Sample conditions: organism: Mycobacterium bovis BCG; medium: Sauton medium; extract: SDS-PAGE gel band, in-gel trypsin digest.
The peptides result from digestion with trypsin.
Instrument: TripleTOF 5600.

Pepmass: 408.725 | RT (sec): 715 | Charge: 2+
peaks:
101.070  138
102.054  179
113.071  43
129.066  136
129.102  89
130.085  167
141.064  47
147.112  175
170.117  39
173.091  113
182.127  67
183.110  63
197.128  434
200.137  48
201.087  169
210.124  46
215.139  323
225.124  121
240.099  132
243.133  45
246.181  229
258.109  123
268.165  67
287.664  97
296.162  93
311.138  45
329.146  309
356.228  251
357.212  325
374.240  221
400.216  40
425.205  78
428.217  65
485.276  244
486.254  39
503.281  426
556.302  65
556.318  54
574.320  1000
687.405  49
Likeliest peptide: ELAEQVK
Probability correct: 0.99
Modified residues: none
Elemental formula: C35H61N9O13
Share of listed intensity explained: 83%
Cleavages seen: 6 of 6
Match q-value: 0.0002
Order not shown by the fragments: none
Ions assigned:
ion	m/z
Q immonium	101.07
a1	102.05
y1-H2O	129.10
y1-NH3	130.09
y1	147.11
int. AE-CO	173.09
int. AE	201.09
a2	215.14
b2-H2O	225.12
int. EQ-H2O	240.10
b2	243.13
y2	246.18
int. EQ	258.11
y5²⁺	287.66
b3-H2O	296.16
int. AEQ	329.15
y3-H2O	356.23
y3-NH3	357.21
y3	374.24
p-NH3²⁺	400.22
b4-H2O	425.21
int. AEQV	428.22
y4-H2O	485.28
y4-NH3	486.25
y4	503.28
y5-H2O	556.30
y5	574.32
y6	687.41